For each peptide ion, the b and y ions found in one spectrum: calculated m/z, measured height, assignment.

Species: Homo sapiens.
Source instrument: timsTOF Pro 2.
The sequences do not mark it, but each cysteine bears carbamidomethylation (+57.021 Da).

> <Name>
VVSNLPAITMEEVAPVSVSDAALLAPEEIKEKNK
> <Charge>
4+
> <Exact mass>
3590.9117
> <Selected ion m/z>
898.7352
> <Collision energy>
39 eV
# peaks
513.303[50] "b5"
777.448[53] "y14^2"
794.477[51] "b8"
834.962[79] "y15^2"
888.515[43] "y7"
928.012[79] "y17^2"
971.528[81] "y18^2"
1069.589[84] "y20^2"
1105.107[95] "y21^2"
1154.642[52] "y22^2"
1155.608[72] "b11"
1185.647[84] "y10"
1219.163[54] "y23^2"
1283.684[100] "y24^2"
1284.650[40] "b12"
1383.719[25] "b13"

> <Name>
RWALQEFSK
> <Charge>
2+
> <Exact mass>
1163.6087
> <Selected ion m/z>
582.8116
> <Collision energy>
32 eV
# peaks
234.145[46] "y2"
381.213[29] "y3"
510.256[43] "y4"
527.309[36] "b4"
638.314[29] "y5"
655.367[32] "b5"
784.410[100] "b6"
822.436[20] "y7"
931.478[22] "b7"
1008.515[39] "y8"
1018.510[25] "b8"

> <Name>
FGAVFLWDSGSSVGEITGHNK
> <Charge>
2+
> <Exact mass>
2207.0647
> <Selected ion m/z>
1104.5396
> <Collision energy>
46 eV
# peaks
261.156[62] "y2"
375.203[57] "b4"
398.215[32] "y3"
455.236[16] "y4"
522.271[39] "b5"
556.284[56] "y5"
635.355[50] "b6"
669.368[100] "y6"
821.434[54] "b7"
855.432[63] "y8"
936.461[21] "b8"
954.500[36] "y9"
1041.532[21] "y10"
1080.515[50] "b10"
1128.564[31] "y11"
1167.547[35] "b11"
1185.586[38] "y12"
1254.579[30] "b12"
1272.618[18] "y13"
1387.645[36] "y14"
1573.724[43] "y15"
1652.796[10] "b16"
1686.808[39] "y16"

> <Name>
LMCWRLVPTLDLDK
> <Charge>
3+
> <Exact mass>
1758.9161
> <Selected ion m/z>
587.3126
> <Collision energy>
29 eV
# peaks
262.140[46] "y2"
401.221[44] "y7^2"
430.717[40] "b6^2"
490.251[37] "y4"
585.348[32] "y10^2"
678.388[45] "y11^2"
704.383[21] "y6"
747.343[30] "b5"
758.403[100] "y12^2"
801.435[32] "y7"
823.923[66] "y13^2"
860.427[18] "b6"
959.495[28] "b7"
1013.588[19] "y9"

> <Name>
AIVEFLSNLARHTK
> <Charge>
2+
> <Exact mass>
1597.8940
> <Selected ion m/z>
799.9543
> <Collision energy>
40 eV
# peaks
248.160[100] "y2"
385.219[84] "y3"
413.239[76] "b4"
560.308[99] "b5"
673.392[8] "b6"
725.442[76] "y6"
760.424[66] "b7"
839.485[80] "y7"
926.517[63] "y8"
987.551[50] "b9"
1039.601[56] "y9"
1186.669[34] "y10"
1214.689[41] "b11"
1315.712[19] "y11"
1351.748[44] "b12"